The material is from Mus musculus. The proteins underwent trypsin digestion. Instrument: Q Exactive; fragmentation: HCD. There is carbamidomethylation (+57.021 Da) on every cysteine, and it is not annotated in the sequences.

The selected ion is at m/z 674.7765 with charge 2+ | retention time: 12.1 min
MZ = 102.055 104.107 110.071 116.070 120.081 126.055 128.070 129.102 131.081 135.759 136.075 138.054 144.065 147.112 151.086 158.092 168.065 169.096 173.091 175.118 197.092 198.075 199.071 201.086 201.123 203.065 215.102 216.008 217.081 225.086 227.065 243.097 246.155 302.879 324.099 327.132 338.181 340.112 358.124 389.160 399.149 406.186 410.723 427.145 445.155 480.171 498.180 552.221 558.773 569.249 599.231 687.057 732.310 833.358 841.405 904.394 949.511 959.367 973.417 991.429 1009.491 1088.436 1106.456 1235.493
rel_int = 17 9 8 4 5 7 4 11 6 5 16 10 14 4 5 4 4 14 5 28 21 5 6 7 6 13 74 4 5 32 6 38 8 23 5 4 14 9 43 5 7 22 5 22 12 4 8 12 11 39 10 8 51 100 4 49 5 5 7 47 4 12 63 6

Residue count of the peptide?
Peptide length = 11 residues.

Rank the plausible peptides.
[Acetyl]-AEDSATYYCAR
How sure: 85%
Lower-ranked matches: none found

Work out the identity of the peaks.
y1 at 175.118; y2 at 246.155; y3 at 406.186; y4 at 569.249; y5 at 732.310; y6 at 833.358; y7 at 904.394; y8 at 991.429; y9 at 1106.456; y10 at 1235.493; b2 at 243.097; b3 at 358.124; b4 at 445.155; y1-NH3 at 158.092; y3-NH3 at 389.160; y4-NH3 at 552.221; y8-H2O at 973.417; y9-H2O at 1088.436; b2-H2O at 225.086; b3-H2O at 340.112; b4-H2O at 427.145; b5-H2O at 498.180; b6-H2O at 599.231; a2 at 215.102; int(AT) at 173.091; int(DS) at 203.065; int(YC) at 324.099; int(YY) at 327.132; imm(E) at 102.055; imm(Y) at 136.075

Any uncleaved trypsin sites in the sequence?
It has none.

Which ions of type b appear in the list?
b2, b3 and b4.

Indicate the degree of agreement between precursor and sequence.
Error in ppm: -1.2 (calculated m/z 674.7773).